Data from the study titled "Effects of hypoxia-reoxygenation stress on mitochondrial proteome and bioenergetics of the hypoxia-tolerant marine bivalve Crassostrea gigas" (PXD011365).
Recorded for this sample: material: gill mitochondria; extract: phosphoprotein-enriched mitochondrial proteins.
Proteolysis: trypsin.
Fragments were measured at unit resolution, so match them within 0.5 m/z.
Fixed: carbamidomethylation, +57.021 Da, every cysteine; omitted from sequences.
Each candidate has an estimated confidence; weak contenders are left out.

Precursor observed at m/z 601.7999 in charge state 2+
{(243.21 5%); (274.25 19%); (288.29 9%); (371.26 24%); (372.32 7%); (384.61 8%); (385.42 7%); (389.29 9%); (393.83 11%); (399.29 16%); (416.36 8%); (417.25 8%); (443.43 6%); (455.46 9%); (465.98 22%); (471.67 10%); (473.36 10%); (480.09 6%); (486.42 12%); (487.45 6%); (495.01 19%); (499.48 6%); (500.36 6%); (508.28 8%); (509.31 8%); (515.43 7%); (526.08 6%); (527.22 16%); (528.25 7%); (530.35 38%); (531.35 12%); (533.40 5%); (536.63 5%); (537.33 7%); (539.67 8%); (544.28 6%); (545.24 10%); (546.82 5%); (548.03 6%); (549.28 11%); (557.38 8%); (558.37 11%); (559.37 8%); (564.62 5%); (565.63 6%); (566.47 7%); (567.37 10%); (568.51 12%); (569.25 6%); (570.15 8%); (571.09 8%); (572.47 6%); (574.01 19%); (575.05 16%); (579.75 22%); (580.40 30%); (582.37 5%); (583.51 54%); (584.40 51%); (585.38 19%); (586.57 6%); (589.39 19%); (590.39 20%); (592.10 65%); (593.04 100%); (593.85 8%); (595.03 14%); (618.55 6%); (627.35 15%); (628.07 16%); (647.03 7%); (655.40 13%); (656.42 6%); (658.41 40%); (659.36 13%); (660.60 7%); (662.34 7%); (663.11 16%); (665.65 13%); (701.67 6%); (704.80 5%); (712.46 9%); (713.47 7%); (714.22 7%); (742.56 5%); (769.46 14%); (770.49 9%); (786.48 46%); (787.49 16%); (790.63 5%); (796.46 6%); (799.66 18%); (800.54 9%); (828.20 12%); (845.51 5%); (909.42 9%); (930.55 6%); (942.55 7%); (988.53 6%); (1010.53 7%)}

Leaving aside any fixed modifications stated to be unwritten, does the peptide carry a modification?
Negative.

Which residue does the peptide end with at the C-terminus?
Arginine, written R.

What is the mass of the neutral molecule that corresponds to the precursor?
The m/z less the proton mass (1.00728), all multiplied by 2, is 1201.585 Da.

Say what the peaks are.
{"288.29": "y2", "416.36": "y3", "473.36": "y4", "530.35": "y5", "658.41": "y6", "786.48": "y7", "393.83": "y7^2", "942.55": "y9", "545.24": "b5", "243.21": "b2-18", "527.22": "b5-18", "655.40": "b6-18", "1010.53": "b10-18", "389.29": "a4", "399.29": "b4-18 or y3-17", "769.46": "b8-18 or y7-17", "593.04": "prec-18^2", "531.35": "y5 13C", "659.36": "y6 13C"}

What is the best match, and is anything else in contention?
EMGVQQGGQIR (very high)